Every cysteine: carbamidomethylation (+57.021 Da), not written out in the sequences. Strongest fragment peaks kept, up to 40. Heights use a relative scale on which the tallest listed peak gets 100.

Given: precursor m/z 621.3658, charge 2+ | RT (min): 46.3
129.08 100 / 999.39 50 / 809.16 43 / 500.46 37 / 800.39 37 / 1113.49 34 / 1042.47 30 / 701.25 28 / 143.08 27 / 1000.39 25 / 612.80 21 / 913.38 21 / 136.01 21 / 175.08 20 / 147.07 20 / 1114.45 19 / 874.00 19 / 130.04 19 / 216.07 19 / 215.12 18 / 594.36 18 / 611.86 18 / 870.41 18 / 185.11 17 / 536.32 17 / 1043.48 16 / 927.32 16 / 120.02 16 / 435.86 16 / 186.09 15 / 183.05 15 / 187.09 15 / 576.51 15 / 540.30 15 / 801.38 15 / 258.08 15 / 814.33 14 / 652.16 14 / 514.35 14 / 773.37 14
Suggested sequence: KAEIVNLEIGR - confident
Modified residues: none | Molecular formula: C54H96N16O17 | Theoretical neutral mass: 1240.7139 Da | Intensity explained: 26% | Bond coverage: 6 of 10 | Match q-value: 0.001 | Protein match: BRO1 domain-containing protein (A0A913YFW3) | Residues: 301-311 | Neutral mass: 1240.717 Da | Order taken from the database: N6-G10
Peak identities: 175.08 = y1 | 701.25 = y6 | 800.39 = y7 | 913.38 = y8 | 1042.47 = y9 | 1113.49 = y10 | 183.05 = b2-NH3 | 801.38 = y7 13C | 1043.48 = y9 13C | 1114.45 = y10 13C

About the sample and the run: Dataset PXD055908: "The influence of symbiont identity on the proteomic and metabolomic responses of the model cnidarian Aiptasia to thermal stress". Organism of origin: Exaiptasia diaphana. The digesting enzyme was trypsin. How were the spectra acquired? On Orbitrap Fusion Lumos, using HCD. Low-resolution MS/MS; allow 0.5 m/z on fragment masses.